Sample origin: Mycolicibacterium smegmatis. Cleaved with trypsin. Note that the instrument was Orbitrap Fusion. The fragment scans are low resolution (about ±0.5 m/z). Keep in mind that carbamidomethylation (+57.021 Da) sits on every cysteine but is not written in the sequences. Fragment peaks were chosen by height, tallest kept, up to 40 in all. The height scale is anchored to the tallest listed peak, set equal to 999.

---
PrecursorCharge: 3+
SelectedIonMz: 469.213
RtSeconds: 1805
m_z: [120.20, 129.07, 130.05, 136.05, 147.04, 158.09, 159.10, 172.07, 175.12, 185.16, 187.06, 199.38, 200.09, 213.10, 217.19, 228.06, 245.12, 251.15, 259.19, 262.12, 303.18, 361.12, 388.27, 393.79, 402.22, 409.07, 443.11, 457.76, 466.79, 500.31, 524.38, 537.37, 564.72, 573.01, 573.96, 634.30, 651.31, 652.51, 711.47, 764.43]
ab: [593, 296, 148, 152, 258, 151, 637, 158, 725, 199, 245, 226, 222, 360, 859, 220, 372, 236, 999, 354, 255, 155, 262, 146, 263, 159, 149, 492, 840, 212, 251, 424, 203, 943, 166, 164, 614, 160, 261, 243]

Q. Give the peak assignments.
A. [(175.12, "y1 +R"), (259.19, "y3^2 +WR"), (402.22, "y6^2 +NGD"), (466.79, "y7^2 +E"), (524.38, "y8^2 +D"), (573.01, "y9^2 +P"), (262.12, "b2 +FN"), (158.09, "y1-NH3"), (500.31, "y3-NH3"), (245.12, "b2-NH3"), (120.20, "imm F"), (159.10, "imm W")]

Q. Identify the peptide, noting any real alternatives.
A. FNPDENGDWRR (confident, 99%)

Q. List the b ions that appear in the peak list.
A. b2.

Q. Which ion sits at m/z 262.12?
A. It is b2 at m/z 262.12: the first 2 residues (FN), charge 1+.